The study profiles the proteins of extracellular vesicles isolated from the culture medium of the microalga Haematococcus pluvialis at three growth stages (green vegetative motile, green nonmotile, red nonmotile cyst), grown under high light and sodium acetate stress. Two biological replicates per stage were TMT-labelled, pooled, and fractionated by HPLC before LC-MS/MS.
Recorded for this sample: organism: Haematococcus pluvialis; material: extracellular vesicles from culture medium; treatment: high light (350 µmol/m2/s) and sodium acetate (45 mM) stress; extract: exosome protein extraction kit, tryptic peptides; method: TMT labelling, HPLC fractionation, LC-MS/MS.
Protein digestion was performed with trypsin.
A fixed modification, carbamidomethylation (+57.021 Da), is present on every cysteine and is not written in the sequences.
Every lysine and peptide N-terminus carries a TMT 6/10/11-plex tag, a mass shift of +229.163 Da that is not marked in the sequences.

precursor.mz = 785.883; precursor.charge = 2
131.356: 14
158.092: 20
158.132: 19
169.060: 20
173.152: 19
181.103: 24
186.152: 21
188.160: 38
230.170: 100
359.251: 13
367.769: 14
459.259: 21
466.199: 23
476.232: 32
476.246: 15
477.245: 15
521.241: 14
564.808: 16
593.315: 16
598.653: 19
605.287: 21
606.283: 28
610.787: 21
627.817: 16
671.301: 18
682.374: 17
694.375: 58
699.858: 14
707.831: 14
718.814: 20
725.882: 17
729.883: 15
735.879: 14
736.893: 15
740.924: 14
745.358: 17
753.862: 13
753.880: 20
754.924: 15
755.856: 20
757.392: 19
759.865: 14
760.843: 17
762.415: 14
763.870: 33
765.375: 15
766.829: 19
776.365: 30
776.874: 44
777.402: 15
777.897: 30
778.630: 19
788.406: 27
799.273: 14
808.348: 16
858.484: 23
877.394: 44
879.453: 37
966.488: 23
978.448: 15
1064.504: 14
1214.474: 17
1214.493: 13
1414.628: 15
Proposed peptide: MDESNATCGK - high
PTMs: only the fixed ones | Chemical formula: C57[13C]8H109N15[15N]2O23S2 | Theoretical neutral mass: 1569.7533 Da | Share of listed intensity explained: 28% | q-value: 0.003 | Neutral mass: 1569.751 Da | Specificity: one end was not made by the enzyme | Stretches of unproven order: M1-D2, N5-A6, C8-K10
Ions assigned:
m/z 694.375: y(4)
m/z 879.453: y(6)
m/z 966.488: y(7)
m/z 476.232: b(2)
m/z 605.287: b(3)
m/z 877.394: b(6)
m/z 978.448: b(7)
m/z 359.251: y(1)-NH3
m/z 776.874: precursor-H2O++
m/z 230.170: cleaved tag